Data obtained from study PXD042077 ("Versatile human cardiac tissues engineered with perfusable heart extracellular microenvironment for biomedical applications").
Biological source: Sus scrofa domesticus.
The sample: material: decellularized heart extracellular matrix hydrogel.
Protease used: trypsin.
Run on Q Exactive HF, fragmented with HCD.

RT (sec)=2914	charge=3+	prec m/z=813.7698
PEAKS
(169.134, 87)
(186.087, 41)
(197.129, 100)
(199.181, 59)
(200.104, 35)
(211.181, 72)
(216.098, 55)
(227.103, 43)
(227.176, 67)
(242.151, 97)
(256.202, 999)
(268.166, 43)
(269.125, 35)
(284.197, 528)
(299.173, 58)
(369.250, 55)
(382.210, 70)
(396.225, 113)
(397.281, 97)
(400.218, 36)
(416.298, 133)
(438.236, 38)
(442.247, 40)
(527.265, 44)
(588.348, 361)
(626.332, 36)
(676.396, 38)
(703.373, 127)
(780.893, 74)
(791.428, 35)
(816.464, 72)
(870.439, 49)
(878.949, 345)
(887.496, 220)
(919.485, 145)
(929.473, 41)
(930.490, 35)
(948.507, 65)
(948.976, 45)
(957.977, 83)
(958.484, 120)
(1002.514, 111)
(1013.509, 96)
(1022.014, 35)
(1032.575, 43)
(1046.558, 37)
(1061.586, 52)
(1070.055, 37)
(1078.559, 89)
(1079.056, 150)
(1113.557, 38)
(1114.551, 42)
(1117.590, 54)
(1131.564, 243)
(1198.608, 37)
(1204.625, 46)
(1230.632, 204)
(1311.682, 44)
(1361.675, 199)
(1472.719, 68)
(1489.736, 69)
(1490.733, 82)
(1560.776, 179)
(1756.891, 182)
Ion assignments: 169.134 internal-PV-CO, 186.087 internal-QG, 197.129 internal-PV, 199.181 internal-LL-CO, 200.104 internal-AQ, 227.176 internal-LL, 242.151 internal-LQ, 256.202 a2, 268.166 internal-PVA, 284.197 b2, 299.173 internal-LQG, 396.225 internal-PVAQ, 397.281 b3, 400.218 y7-NH3^2+, 416.298 y3, 527.265 internal-PVAQM, 588.348 y5, 626.332 internal-PVAQMV, 703.373 y6, 780.893 y14^2+, 816.464 y7, 870.439 y16-NH3^2+, 878.949 y16^2+, 887.496 y8, 929.473 y17^2+, 948.976 y18-H2O^2+, 957.977 y18^2+, 958.484 y18^2+ isotope, 1002.514 y9, 1013.509 y19-NH3^2+, 1022.014 y19^2+, 1078.559 y20^2+, 1079.056 y20^2+ isotope, 1113.557 y10-H2O, 1114.551 y10-H2O isotope, 1131.564 y10, 1230.632 y11, 1361.675 y12, 1472.719 y13-NH3, 1489.736 y13, 1490.733 y13 isotope, 1560.776 y14, 1756.891 y16
Candidates:
#1 (+57.02)-ILLQGTPVAQMVEDAIDGDRLK	0.65
Neutral mass: 2438.288 Da